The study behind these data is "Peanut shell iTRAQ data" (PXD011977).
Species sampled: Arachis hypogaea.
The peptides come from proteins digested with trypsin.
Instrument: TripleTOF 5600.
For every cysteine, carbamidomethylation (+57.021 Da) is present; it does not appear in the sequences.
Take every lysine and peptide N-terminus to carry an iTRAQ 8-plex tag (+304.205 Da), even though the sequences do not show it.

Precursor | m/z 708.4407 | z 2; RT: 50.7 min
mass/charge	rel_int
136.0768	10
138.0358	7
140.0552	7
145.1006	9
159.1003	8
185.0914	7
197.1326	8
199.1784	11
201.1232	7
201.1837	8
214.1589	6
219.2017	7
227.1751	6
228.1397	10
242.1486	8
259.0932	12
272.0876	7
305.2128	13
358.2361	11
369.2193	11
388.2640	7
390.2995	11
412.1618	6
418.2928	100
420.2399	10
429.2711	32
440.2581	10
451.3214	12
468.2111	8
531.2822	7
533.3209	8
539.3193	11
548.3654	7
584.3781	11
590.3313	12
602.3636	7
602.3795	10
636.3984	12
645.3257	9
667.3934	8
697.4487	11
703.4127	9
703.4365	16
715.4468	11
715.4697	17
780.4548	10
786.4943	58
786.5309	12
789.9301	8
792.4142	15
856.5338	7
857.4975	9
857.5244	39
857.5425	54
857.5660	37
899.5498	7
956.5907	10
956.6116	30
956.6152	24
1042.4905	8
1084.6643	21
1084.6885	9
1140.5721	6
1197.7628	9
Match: IPSIAAVQLLS - confident
Bond coverage: 8 of 10; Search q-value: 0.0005; Observed mass: 1414.867 Da
Explained peaks:
| m/z | ion |
|---|---|
| 201.1232 | y(2)-H2O |
| 242.1486 | int. AAV |
| 305.2128 | cleaved tag |
| 390.2995 | a(1) |
| 418.2928 | b(1) |
| 539.3193 | int. PSIAAV |
| 584.3781 | b(3)-H2O |
| 602.3795 | b(3) |
| 697.4487 | b(4)-H2O |
| 715.4697 | b(4) |
| 786.4943 | b(5) |
| 857.5425 | b(6) |
| 956.6116 | b(7) |
| 1084.6643 | b(8) |
| 1197.7628 | b(9) |